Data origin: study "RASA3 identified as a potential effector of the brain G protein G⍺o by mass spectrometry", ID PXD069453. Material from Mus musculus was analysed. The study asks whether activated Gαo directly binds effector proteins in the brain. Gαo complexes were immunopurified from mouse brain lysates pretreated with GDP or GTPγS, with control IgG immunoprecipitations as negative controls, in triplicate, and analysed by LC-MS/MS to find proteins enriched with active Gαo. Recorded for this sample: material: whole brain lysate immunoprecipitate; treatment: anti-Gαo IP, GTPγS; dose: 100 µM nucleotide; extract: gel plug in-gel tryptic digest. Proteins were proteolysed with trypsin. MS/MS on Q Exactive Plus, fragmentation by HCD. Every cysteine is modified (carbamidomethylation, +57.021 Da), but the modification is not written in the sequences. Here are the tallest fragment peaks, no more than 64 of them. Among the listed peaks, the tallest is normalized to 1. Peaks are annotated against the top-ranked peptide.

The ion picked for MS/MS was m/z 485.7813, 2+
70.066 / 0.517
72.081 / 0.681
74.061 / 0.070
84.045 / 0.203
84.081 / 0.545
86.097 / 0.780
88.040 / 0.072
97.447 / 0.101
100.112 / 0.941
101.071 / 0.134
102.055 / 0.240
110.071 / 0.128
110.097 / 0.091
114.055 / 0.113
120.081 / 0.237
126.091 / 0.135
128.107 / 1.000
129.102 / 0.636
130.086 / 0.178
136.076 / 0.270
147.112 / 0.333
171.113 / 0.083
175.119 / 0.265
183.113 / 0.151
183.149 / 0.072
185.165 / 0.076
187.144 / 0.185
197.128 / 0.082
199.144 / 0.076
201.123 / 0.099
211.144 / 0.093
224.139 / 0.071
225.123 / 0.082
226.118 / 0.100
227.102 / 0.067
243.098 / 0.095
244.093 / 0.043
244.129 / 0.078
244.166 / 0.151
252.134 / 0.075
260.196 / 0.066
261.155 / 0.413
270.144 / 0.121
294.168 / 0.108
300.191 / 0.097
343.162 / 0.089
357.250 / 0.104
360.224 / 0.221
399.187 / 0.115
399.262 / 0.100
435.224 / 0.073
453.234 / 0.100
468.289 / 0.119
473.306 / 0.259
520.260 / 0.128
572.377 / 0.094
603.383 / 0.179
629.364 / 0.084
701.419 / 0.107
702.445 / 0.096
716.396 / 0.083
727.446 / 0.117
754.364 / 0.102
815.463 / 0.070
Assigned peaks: 147.11 (y(1) +K), 261.16 (y(2) +N), 360.22 (y(3) +V), 473.31 (y(4) +I), 572.38 (y(5) +V), 701.42 (y(6) +E), 815.46 (y(7) +N), 270.14 (b(2) +[Acetyl]-LN), 399.19 (b(3) +E), 129.10 (y(1)-H2O), 130.09 (y(1)-NH3), 244.13 (y(2)-NH3), 252.13 (b(2)-H2O), 128.11 (a(1)), 343.16 (int. NEV), 72.08 (Imm-V), 84.05 (Imm-E-H2O), 84.08 (Imm-K-NH3), 86.10 (Imm-L/I), 102.06 (Imm-E)
Candidate sequences:
1. [Acetyl]-LNEVIVNK, good, 90%
Mods: acetylation on the N-terminus
Formula: C43H75N11O14
Theoretical neutral mass: 969.5495 Da
Precursor mass error: -1.5 ppm
Intensity explained: 50%
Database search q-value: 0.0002
Observed mass: 969.548 Da
Order taken from the database: none